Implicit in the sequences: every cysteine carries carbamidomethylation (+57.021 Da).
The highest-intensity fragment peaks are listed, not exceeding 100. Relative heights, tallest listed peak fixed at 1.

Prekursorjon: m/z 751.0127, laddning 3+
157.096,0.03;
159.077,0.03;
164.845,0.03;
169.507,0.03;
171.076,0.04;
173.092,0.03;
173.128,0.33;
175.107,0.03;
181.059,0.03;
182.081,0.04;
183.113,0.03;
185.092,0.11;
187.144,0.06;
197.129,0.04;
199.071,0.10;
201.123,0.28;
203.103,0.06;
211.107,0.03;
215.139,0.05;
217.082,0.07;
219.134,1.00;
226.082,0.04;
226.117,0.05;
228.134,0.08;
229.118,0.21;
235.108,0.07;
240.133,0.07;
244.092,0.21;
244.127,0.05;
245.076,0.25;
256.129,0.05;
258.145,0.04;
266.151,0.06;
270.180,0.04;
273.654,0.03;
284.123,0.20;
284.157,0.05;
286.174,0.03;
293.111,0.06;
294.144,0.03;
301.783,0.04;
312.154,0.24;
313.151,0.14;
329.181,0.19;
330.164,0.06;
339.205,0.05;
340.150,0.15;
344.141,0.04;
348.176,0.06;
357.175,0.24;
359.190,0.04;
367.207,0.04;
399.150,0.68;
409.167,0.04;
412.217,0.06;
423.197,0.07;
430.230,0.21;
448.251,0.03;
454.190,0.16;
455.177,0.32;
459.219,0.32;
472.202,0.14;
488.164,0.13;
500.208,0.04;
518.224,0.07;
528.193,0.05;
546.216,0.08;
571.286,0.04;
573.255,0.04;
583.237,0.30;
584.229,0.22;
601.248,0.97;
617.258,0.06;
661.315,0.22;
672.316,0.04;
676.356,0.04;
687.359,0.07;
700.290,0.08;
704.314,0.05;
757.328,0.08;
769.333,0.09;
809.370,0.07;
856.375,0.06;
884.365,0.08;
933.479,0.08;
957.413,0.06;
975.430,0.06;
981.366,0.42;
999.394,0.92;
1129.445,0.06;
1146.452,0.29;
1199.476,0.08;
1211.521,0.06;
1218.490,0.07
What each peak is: y2 = 219.13, b5 = 601.25, b9 = 999.39, int(PADD) = 399.15, b9-H2O = 981.37, b4-NH3 = 455.18, b5-H2O = 583.24, b10 = 1146.45, y2-H2O = 201.12, int(DE) = 245.08, b3 = 357.18, b5-NH3 = 584.23, int(VTTQ) = 430.23, b2 = 244.09, int(DI) = 229.12, int(PAD) = 284.12, a3 = 329.18, b4-H2O = 454.19, b3-NH3 = 340.15, b4 = 472.20, int(TT-H2O) = 185.09, int(ES-H2O) = 199.07, b7 = 769.33, y9 = 933.48, int(QV) = 228.13, int(PADDF) = 546.22, b8 = 884.37, b11-H2O = 1199.48, int(ES) = 217.08, int(TGV-H2O) = 240.13, int(PADDFA) = 617.26, y3-H2O = 330.16, y3 = 348.18, b10-NH3 = 1129.45, int(TT) = 203.10, y6 = 676.36, int(TGV) = 258.15, int(TGVT) = 359.19, b2-H2O = 226.08, int(GV) = 157.10, int(TG) = 159.08, int(AT) = 173.09, int(TT-CO) = 175.11
Call: QDIDEPADDFATGVTTQVESL [confident]
Formula: C95H147N23O40; Calculated mass: 2250.0176 Da; Error: -0.6 ppm; Matched intensity: 71%; Bonds covered: 12 of 20; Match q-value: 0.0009; From protein: BTB domain-containing protein (SMACR_07310, A0A8S8ZHR1); Taxon: Sordaria macrospora; Neutral mass: 2250.016 Da; Specificity: one end was not made by the enzyme

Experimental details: Sample organism: Sordaria macrospora. Sample details: strain: R19027 (wild type); genotype: wild type; genome: PRJNA391581; material: mycelium; time: 7 days; medium: BMM liquid medium; method: trypsin digestion, pH 8. Protease: trypsin.